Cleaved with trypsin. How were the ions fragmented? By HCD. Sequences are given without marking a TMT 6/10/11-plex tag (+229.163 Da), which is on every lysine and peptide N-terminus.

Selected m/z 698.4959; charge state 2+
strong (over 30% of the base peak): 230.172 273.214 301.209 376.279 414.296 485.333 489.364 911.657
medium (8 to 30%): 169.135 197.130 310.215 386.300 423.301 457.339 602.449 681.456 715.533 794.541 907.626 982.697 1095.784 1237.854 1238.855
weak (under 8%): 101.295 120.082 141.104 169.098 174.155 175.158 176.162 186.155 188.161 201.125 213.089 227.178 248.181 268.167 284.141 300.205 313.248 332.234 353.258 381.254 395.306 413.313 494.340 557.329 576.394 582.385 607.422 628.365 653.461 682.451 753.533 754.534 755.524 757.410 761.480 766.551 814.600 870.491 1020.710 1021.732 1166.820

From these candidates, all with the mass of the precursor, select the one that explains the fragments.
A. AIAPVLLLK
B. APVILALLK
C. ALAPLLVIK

A, which is AIAPVLLLK. How many b and y ions does each candidate match? 16 for A, 8 for B and 12 for C.

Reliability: 99%
Peaks accounted for: 230.172 = whole tag; 301.209 = b1; 485.333 = b3; 414.296 = b2; 376.279 = y1; 911.657 = y6; 273.214 = a1; 489.364 = y2; 386.300 = a2; 602.449 = y3; 681.456 = b5; 310.215 = PVL internal; 794.541 = b6; 982.697 = y7; 715.533 = y4; 197.130 = PV internal; 169.135 = PV-28 internal; 907.626 = b7; 457.339 = a3; 423.301 = PVLL internal; 1095.784 = y8; 653.461 = a5; 381.254 = IAPV internal; 582.385 = b4; 268.167 = APV internal; 1020.710 = b8; 814.600 = y5; 169.098 = AP internal; 141.104 = AP-28 internal; 227.178 = LL internal; 766.551 = a6